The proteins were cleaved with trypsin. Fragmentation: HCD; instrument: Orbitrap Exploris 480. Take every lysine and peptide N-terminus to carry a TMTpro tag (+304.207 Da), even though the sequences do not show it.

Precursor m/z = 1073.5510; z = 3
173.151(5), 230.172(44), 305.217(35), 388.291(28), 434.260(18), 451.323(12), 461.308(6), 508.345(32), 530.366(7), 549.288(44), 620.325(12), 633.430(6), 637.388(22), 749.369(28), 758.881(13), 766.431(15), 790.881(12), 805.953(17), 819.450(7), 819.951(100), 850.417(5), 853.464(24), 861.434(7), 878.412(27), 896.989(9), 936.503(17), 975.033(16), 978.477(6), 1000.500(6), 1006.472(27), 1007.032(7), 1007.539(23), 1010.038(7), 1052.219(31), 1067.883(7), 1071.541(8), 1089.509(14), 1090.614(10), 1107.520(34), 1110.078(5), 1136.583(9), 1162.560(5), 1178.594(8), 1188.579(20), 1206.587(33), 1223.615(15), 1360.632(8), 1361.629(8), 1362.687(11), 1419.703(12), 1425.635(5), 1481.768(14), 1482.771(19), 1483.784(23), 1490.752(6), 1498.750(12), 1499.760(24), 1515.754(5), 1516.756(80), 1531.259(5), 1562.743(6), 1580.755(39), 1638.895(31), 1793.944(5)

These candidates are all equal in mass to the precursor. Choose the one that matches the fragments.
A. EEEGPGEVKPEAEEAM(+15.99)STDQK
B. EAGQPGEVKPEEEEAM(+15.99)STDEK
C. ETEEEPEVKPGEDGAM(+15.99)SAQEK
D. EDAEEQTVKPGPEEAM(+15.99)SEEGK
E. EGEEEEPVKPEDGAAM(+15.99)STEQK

EDAEEQTVKPGPEEAM(+15.99)SEEGK, candidate D. The b and y ion matches total 3 for A, 2 for B, 2 for C, 23 for D and 5 for E.

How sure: confident, 99%
Annotation:
305.22	intact tag
434.26	b1
451.32	y1
508.35	y2
530.37	int. KP
549.29	b2
620.33	b3
633.43	int. TVK
637.39	y3
749.37	b4
758.88	y12-CH4SO²⁺
766.43	y4
790.88	y12²⁺
819.95	b9²⁺
850.42	a5
853.46	y5
878.41	b5
896.99	b11²⁺
936.50	b12-H2O²⁺
975.03	y13-CH4SO²⁺
978.48	a6
1000.50	y6
1006.47	b6
1007.03	y13²⁺
1007.54	y7-CH4SO
1010.04	b13²⁺
1052.22	p-CH4SO³⁺
1067.88	p-NH3³⁺
1071.54	y7
1089.51	b7-H2O
1107.52	b7
1110.08	b15²⁺
1136.58	y8-CH4SO
1178.59	a8
1188.58	b8-H2O
1206.59	b8
1362.69	y10-CH4SO
1419.70	y11-CH4SO
1516.76	y12-CH4SO
1562.74	y12-H2O
1580.76	y12
1638.90	b9